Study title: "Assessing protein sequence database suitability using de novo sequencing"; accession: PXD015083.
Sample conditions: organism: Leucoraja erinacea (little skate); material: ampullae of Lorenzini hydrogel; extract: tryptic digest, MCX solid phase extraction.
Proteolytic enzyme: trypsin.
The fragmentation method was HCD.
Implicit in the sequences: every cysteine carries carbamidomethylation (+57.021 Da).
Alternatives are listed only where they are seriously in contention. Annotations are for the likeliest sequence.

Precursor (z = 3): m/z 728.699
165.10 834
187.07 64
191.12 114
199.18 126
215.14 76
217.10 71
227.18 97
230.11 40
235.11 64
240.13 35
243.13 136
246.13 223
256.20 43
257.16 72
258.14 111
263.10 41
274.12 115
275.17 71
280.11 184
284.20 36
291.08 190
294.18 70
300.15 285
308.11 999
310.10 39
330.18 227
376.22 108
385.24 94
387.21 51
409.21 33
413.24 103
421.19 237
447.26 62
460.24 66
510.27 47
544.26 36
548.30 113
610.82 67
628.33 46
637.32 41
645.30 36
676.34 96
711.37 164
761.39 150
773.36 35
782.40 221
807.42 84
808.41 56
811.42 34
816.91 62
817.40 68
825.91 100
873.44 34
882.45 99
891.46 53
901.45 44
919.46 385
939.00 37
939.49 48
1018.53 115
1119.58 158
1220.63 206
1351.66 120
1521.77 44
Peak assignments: internal EG at 187.07, internal IL-CO at 199.18, internal LE-CO at 215.14, internal IL at 227.18, internal TQ at 230.11, internal AY at 235.11, internal LE at 243.13, internal CI-CO at 246.13, y2-H2O+ at 257.16, y2-NH3+ at 258.14, internal CI at 274.12, y2+ at 275.17, a2+ at 280.11, internal LEG at 300.15, b2+ at 308.11, y3+ at 376.22, internal CIL at 387.21, internal ILEG at 413.24, b3+ at 421.19, y4+ at 447.26, y8++ at 460.24, y5+ at 548.30, y11++ at 610.82, b5-H2O+ at 645.30, y12++ at 676.34, y6+ at 711.37, y14++ at 761.39, y7+ at 782.40, y15-H2O++ at 816.91, y15-NH3++ at 817.40, y15++ at 825.91, y16-H2O++ at 873.44, y16++ at 882.45, y8-H2O+ at 901.45, y8+ at 919.46, y17++ at 939.00, y9+ at 1018.53, y10+ at 1119.58, y11+ at 1220.63, y12+ at 1351.66, y14+ at 1521.77
Plausible peptides:
1. FCILEGLMTTVHAYTATQK | 99%
Elemental formula: C97H154N24O29S2
Theoretical neutral mass: 2183.0755 Da
Bond coverage: 15 of 18
Protein match: glyceraldehyde-3-phosphate dehydrogenase (phosphorylating) (A2T0P5)
Protein positions: 121-139
Neutral mass: 2183.075 Da
Order taken from the database: F1-C2, G6-L7, Q18-K19